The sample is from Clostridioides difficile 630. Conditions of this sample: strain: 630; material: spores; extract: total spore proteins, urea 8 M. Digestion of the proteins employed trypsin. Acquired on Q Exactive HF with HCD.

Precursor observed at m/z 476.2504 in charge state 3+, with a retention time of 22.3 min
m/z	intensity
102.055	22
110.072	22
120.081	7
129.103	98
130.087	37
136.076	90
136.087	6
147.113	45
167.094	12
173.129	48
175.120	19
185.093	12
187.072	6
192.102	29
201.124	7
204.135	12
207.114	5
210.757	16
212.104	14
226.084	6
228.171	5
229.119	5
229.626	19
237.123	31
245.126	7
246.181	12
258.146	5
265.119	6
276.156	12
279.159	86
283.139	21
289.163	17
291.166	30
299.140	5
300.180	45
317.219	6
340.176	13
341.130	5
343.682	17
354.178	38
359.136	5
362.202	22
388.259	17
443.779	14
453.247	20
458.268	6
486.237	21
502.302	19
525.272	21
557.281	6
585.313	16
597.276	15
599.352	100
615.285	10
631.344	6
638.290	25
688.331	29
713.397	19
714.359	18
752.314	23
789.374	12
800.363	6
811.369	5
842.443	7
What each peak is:
- y1+, 147.113
- y2+, 246.181
- y3+, 317.219
- y4+, 388.259
- y5+, 502.302
- y6+, 599.352
- y6++, 300.180
- y7+, 713.397
- y8+, 842.443
- b4+, 486.237
- b5+, 585.313
- b6+, 714.359
- y1-H2O+, 129.103
- y1-NH3+, 130.087
- y2-H2O+, 228.171
- y12-H2O++, 631.344
- b7-NH3+, 811.369
- internal PNA, 283.139
- internal PNAA, 354.178
- internal PNAAV, 453.247
- imm(E), 102.055
Assignment: M(ox)KE(-h2o)VVENPNAAVK (0.85)
Calculated mass: 1425.7286 Da
Precursor error: +0.5 ppm
Explained intensity: 43%
Species: Clostridioides difficile
Neutral mass: 1425.729 Da